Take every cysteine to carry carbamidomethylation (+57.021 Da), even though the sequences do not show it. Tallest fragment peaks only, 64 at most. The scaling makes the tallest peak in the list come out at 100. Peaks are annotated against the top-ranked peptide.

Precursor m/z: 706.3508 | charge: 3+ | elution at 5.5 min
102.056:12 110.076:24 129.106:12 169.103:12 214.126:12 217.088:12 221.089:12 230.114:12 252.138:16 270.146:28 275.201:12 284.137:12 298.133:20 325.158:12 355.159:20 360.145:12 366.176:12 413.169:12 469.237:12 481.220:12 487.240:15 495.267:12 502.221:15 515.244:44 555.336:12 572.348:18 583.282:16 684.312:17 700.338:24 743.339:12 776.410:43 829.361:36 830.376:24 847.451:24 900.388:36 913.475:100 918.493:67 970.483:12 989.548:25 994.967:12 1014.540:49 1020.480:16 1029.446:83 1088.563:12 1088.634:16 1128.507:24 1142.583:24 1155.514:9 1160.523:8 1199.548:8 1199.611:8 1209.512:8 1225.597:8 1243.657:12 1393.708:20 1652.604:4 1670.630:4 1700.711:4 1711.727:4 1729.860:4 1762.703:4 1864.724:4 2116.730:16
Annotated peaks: y7 (776.410); y8 (847.451); y9 (918.493); y10^2 (495.267); y20^2 (994.967); b5 (515.244); b7 (700.338); b8 (829.361); b9 (900.388); b10 (1029.446); b11 (1128.507); b12 (1199.548); y12-18 (1199.611); immonium E (102.056)
Peptide: KDAAEGQEAEVAAAATEEAKK - near certain, 99%
PTMs: none; Chemical formula: C87H145N25O36; Mass error: +1.0 ppm; Explained intensity: 36%; Bond coverage: 10 of 20; Stretches of unproven order: D2-E5, G6-Q7, A15-K21

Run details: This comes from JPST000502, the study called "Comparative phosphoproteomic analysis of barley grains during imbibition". For digestion, trypsin was used. The mass spectrometer used for acquisition was TripleTOF 5600.